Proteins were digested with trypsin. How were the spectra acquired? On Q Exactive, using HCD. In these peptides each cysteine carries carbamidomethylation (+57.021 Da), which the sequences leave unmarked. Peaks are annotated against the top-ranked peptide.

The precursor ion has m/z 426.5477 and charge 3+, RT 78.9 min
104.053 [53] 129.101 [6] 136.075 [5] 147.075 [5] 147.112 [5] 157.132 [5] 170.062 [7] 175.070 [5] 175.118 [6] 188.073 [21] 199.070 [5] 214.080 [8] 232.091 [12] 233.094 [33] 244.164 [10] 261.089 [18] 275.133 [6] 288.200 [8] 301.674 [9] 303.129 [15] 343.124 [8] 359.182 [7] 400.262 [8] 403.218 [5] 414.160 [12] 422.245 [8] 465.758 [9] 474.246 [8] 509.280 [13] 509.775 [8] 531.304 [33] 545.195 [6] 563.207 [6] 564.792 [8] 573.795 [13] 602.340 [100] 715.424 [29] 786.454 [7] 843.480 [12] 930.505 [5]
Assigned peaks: 147.112 = y1; 244.164 = y2; 400.262 = y3; 531.304 = y4; 602.340 = y5; 301.674 = y5 2+; 715.424 = y6; 786.454 = y7; 843.480 = y8; 422.245 = y8 2+; 930.505 = y9; 465.758 = y9 2+; 509.280 = y10 2+; 573.795 = y11 2+; 261.089 = b2; 563.207 = b6; 129.101 = y1-H2O; 564.792 = y11-H2O 2+; 545.195 = b6-H2O; 233.094 = a2; 147.075 = int. SS-CO; 175.070 = int. SS; 214.080 = int. SSG-H2O; 232.091 = int. SSG; 303.129 = int. SSGA; 359.182 = int. AMR; 104.053 = M immonium
Peptide candidates:
  MESSGAIAMRPK (confidence 0.99)
Calculated monoisotopic mass: 1276.6268 Da | Precursor mass error: -4.3 ppm | Cleavages seen: 11 of 11 | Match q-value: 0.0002 | Observed mass: 1276.621 Da | Residues whose order the peaks leave open: none